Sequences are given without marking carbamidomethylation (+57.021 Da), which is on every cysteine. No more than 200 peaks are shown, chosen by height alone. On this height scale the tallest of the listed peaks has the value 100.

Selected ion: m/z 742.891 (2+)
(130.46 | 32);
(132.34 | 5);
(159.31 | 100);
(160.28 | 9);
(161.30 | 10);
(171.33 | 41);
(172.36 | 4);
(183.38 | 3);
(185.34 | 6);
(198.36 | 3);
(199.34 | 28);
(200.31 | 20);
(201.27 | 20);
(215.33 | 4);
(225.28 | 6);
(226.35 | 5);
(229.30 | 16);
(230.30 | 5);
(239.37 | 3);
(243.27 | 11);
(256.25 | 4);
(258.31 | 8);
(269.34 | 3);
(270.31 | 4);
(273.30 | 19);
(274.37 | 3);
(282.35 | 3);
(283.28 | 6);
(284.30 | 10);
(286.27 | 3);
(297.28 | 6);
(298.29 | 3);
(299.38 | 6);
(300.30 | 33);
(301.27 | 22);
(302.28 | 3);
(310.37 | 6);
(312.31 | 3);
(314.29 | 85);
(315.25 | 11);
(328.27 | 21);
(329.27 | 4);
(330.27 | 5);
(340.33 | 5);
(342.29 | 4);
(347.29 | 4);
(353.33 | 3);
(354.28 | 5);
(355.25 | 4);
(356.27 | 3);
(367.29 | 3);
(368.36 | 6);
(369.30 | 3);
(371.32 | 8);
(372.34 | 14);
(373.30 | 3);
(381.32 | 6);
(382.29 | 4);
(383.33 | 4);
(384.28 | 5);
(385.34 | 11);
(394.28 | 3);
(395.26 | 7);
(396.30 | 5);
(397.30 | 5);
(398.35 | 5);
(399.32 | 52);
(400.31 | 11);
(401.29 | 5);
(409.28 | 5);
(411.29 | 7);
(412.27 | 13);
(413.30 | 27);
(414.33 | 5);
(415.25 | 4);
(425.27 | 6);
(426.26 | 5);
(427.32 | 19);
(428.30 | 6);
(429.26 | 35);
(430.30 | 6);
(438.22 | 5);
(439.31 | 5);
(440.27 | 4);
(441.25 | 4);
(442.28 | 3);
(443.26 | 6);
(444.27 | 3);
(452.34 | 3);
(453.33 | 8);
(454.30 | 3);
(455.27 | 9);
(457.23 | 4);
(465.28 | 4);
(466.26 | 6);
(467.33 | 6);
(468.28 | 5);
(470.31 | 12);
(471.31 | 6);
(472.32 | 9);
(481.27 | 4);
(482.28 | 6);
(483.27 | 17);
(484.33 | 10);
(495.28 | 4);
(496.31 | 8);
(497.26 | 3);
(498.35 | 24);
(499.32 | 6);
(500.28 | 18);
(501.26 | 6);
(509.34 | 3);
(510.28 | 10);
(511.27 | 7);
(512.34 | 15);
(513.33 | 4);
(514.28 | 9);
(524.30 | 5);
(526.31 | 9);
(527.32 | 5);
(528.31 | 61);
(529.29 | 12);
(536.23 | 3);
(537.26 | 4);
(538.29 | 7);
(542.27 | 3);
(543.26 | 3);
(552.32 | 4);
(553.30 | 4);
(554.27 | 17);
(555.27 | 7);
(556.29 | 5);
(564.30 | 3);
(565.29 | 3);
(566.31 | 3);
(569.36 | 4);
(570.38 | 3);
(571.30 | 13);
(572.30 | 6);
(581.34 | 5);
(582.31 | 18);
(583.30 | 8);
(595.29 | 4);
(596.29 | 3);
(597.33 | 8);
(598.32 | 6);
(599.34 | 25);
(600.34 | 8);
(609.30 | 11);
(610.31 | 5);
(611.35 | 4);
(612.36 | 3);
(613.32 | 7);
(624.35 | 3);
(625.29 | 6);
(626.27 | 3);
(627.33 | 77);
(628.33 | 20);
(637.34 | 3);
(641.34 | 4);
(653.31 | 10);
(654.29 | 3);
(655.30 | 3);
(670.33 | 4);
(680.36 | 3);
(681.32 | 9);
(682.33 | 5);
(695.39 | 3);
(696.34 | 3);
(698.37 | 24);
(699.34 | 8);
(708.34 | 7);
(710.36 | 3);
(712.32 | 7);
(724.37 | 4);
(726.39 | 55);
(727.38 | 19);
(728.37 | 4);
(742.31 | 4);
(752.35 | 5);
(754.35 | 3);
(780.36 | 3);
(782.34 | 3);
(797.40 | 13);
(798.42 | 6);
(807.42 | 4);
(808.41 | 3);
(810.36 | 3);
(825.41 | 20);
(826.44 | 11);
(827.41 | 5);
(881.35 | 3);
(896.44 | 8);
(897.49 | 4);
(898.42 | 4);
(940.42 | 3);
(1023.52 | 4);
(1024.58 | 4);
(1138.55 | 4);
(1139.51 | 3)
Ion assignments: 161.30 is y2 +AA, 347.29 is y3 +W, 199.34 is b2 +VV, 314.29 is b3 +D, 427.32 is b4 +L, 498.35 is b5 +A, 627.33 is b6 +E, 726.39 is b7 +V, 825.41 is b8 +V, 1024.58 is b10 +AQ, 571.30 is y5-H2O, 409.28 is b4-H2O, 609.30 is b6-H2O, 171.33 is a2, 286.27 is a3, 399.32 is a4, 470.31 is a5, 599.34 is a6, 159.31 is Imm-W, 428.30 is b4 iso1, 499.32 is b5 iso1, 610.31 is b6-H2O iso1, 628.33 is b6 iso1, 727.38 is b7 iso1, 826.44 is b8 iso1
Sequence: VVDLAEVVAQNWAA (99%)
Formula: C67H105N17O21; Monoisotopic mass: 1483.7671 Da; Bond coverage: 10 of 13; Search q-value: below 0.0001; Residues whose order the peaks leave open: A9-Q10

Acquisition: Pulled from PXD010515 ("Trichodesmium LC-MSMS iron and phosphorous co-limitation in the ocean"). The biological material was derived from Trichodesmium erythraeum IMS101. The sample: strain: IMS101. The enzyme used for digestion was trypsin. Acquisition was done on Orbitrap Fusion. Fragment masses are of low resolution, good to about 0.5 m/z.